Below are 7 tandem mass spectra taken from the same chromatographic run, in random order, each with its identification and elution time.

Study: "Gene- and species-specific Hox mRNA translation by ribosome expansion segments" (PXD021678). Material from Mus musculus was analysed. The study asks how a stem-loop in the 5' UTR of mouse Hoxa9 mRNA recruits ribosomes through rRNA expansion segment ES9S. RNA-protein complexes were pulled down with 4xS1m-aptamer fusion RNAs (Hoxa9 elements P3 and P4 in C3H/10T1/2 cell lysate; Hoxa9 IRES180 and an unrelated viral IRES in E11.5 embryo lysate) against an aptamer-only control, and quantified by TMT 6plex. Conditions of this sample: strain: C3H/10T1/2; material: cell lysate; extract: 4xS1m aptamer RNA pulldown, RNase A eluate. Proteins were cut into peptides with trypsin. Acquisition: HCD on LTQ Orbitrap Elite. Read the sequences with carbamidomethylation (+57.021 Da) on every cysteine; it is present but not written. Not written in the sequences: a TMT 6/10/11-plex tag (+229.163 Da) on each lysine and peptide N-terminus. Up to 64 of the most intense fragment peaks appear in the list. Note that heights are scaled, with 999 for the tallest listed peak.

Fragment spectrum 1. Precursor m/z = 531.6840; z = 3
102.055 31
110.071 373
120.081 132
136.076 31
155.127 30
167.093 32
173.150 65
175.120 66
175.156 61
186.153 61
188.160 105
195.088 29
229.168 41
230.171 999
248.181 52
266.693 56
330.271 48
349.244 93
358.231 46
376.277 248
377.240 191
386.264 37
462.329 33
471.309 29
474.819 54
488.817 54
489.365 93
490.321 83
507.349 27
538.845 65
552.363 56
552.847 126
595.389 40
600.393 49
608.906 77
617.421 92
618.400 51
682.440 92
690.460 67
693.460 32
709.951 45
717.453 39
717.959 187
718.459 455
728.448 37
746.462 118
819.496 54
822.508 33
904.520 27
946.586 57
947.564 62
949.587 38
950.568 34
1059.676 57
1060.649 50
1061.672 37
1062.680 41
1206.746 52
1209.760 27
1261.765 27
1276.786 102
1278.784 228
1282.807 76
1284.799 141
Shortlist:
#1 FLKEQIK (0.99)
Fragment matches:
| m/z | ion |
|---|---|
| 376.277 | y1 |
| 489.365 | y2 |
| 617.421 | y3 |
| 746.462 | y4 |
| 552.363 | y5 2+ |
| 608.906 | y6 2+ |
| 377.240 | b1 |
| 490.321 | b2 |
| 488.817 | b4 2+ |
| 552.847 | b5 2+ |
| 600.393 | y3-NH3 |
| 728.448 | y4-H2O |
| 349.244 | a1 |
| 462.329 | a2 |
| 102.055 | imm E |
| 120.081 | imm F |
| 230.171 | whole tag |
Recorded at 147.5 min

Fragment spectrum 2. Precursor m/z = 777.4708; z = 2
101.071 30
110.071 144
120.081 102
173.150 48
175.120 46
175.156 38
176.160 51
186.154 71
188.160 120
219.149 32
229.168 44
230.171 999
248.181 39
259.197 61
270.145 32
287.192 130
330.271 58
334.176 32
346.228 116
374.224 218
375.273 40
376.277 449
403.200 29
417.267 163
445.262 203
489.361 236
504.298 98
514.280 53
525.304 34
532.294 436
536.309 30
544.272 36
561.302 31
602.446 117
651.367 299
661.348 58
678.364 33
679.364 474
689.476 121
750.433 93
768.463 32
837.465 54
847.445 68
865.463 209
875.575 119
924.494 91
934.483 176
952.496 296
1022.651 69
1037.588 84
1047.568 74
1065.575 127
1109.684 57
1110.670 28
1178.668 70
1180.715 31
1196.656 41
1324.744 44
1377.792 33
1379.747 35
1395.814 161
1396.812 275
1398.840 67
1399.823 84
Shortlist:
#1 GSASFVSSLLK (0.99)
Fragment matches:
| m/z | ion |
|---|---|
| 376.277 | y1 |
| 489.361 | y2 |
| 602.446 | y3 |
| 689.476 | y4 |
| 875.575 | y6 |
| 1022.651 | y7 |
| 1109.684 | y8 |
| 1180.715 | y9 |
| 287.192 | b1 |
| 374.224 | b2 |
| 445.262 | b3 |
| 532.294 | b4 |
| 679.364 | b5 |
| 865.463 | b7 |
| 952.496 | b8 |
| 1065.575 | b9 |
| 1178.668 | b10 |
| 514.280 | b4-H2O |
| 661.348 | b5-H2O |
| 847.445 | b7-H2O |
| 934.483 | b8-H2O |
| 1047.568 | b9-H2O |
| 259.197 | a1 |
| 346.228 | a2 |
| 417.267 | a3 |
| 504.298 | a4 |
| 651.367 | a5 |
| 837.465 | a7 |
| 1037.588 | a9 |
| 768.463 | precursor-H2O 2+ |
| 334.176 | internal-SFV |
| 120.081 | imm F |
| 230.171 | whole tag |
Recorded at 173.8 min

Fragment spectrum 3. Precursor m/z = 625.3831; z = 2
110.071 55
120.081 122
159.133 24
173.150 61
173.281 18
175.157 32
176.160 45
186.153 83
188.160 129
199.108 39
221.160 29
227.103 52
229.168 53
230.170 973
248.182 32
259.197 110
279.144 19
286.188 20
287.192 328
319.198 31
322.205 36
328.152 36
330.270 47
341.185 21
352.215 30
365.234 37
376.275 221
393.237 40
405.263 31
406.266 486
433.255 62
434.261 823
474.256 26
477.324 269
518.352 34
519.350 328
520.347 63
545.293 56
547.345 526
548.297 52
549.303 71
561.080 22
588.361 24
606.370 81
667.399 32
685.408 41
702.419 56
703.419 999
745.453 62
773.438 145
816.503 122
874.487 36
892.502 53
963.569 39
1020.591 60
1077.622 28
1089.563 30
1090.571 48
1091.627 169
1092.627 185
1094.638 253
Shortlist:
#1 GFLPETK (0.99)
Fragment matches:
| m/z | ion |
|---|---|
| 376.275 | y1 |
| 477.324 | y2 |
| 606.370 | y3 |
| 703.419 | y4 |
| 352.215 | y4 2+ |
| 816.503 | y5 |
| 963.569 | y6 |
| 287.192 | b1 |
| 434.261 | b2 |
| 547.345 | b3 |
| 773.438 | b5 |
| 874.487 | b6 |
| 588.361 | y3-H2O |
| 685.408 | y4-H2O |
| 259.197 | a1 |
| 406.266 | a2 |
| 519.350 | a3 |
| 199.108 | internal-PE-CO |
| 227.103 | internal-PE |
| 328.152 | internal-PET |
| 120.081 | imm F |
| 230.170 | whole tag |
Recorded at 147.2 min

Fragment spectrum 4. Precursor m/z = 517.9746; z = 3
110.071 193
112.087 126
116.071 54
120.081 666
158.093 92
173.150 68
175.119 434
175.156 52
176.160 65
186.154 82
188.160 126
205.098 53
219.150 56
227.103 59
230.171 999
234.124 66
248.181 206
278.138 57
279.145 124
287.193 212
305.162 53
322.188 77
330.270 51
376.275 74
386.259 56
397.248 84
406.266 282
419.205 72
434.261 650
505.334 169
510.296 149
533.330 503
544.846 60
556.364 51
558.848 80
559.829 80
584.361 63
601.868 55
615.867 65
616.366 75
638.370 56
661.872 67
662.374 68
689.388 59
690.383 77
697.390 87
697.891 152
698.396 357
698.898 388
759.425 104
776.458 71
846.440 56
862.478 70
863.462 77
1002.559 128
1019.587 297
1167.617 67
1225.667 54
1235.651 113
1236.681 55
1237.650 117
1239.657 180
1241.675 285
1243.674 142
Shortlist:
#1 GFVPEKNFR (0.99)
Fragment matches:
| m/z | ion |
|---|---|
| 175.119 | y1 |
| 322.188 | y2 |
| 397.248 | y4 2+ |
| 1019.587 | y6 |
| 510.296 | y6 2+ |
| 559.829 | y7 2+ |
| 287.193 | b1 |
| 434.261 | b2 |
| 533.330 | b3 |
| 759.425 | b5 |
| 558.848 | b6 2+ |
| 615.867 | b7 2+ |
| 158.093 | y1-NH3 |
| 305.162 | y2-NH3 |
| 419.205 | y3-NH3 |
| 776.458 | y4-NH3 |
| 1002.559 | y6-NH3 |
| 406.266 | a2 |
| 505.334 | a3 |
| 227.103 | internal-PE |
| 584.361 | internal-PEK |
| 112.087 | imm R-NH3 |
| 120.081 | imm F |
| 230.171 | whole tag |
| 616.366 | b7 2+ 13C |
Recorded at 139.9 min

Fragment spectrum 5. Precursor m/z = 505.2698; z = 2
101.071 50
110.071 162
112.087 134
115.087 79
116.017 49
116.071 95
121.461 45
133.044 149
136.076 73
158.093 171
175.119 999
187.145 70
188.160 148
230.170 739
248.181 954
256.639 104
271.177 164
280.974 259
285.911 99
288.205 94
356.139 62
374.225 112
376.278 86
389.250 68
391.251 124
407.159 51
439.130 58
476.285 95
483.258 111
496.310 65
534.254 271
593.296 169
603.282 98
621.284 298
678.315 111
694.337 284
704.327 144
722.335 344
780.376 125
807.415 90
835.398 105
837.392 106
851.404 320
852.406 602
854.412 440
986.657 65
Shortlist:
#1 GSCSTIR (0.98)
Fragment matches:
| m/z | ion |
|---|---|
| 175.119 | y1 |
| 288.205 | y2 |
| 389.250 | y3 |
| 476.285 | y4 |
| 374.225 | b2 |
| 534.254 | b3 |
| 621.284 | b4 |
| 722.335 | b5 |
| 158.093 | y1-NH3 |
| 271.177 | y2-NH3 |
| 603.282 | b4-H2O |
| 704.327 | b5-H2O |
| 593.296 | a4 |
| 694.337 | a5 |
| 112.087 | imm R-NH3 |
| 133.044 | imm C(cam) |
| 230.170 | whole tag |
Recorded at 105.6 min

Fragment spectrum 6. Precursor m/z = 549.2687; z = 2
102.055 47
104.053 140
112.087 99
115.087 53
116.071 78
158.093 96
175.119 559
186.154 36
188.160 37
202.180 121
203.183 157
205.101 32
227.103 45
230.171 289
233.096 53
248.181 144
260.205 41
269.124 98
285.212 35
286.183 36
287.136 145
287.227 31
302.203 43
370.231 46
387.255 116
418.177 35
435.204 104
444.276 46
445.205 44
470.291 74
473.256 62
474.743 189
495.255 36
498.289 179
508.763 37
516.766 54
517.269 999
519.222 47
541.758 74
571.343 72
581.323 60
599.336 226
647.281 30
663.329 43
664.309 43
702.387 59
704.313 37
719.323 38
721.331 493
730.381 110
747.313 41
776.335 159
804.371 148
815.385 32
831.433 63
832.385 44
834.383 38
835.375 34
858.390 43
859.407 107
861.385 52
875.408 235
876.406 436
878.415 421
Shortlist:
#1 M(+15.99)GQTMER (0.99)
Fragment matches:
| m/z | ion |
|---|---|
| 175.119 | y1 |
| 435.204 | y3 |
| 664.309 | y5 |
| 721.331 | y6 |
| 663.329 | b4 |
| 158.093 | y1-NH3 |
| 287.136 | y2-NH3 |
| 418.177 | y3-NH3 |
| 519.222 | y4-NH3 |
| 647.281 | y5-NH3 |
| 370.231 | b2-CH4SO |
| 498.289 | b3-CH4SO |
| 599.336 | b4-CH4SO |
| 730.381 | b5-CH4SO |
| 517.269 | precursor-CH4SO 2+ |
| 102.055 | imm E |
| 104.053 | imm M |
| 112.087 | imm R-NH3 |
| 230.171 | whole tag |
Recorded at 103.8 min

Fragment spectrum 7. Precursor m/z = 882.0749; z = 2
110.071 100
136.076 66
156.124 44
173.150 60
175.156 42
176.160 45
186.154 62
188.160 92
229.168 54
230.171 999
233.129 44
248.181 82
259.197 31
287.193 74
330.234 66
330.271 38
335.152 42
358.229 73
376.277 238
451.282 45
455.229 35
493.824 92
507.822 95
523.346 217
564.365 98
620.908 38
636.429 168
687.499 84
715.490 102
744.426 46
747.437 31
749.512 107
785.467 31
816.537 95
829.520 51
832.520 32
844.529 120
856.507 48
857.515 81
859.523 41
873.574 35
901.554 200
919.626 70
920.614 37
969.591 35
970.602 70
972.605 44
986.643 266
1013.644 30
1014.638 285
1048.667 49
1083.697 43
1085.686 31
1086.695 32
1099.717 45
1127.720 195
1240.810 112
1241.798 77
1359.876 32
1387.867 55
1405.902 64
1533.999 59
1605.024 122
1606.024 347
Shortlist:
#1 GAKEGIILFK (0.99)
Fragment matches:
| m/z | ion |
|---|---|
| 376.277 | y1 |
| 523.346 | y2 |
| 636.429 | y3 |
| 749.512 | y4 |
| 919.626 | y6 |
| 1048.667 | y7 |
| 287.193 | b1 |
| 358.229 | b2 |
| 715.490 | b3 |
| 844.529 | b4 |
| 901.554 | b5 |
| 451.282 | b5 2+ |
| 1014.638 | b6 |
| 507.822 | b6 2+ |
| 1127.720 | b7 |
| 564.365 | b7 2+ |
| 1240.810 | b8 |
| 620.908 | b8 2+ |
| 1387.867 | b9 |
| 259.197 | a1 |
| 330.234 | a2 |
| 687.499 | a3 |
| 816.537 | a4 |
| 986.643 | a6 |
| 1359.876 | a9 |
| 873.574 | precursor-NH3 2+ |
| 230.171 | whole tag |
Recorded at 157.4 min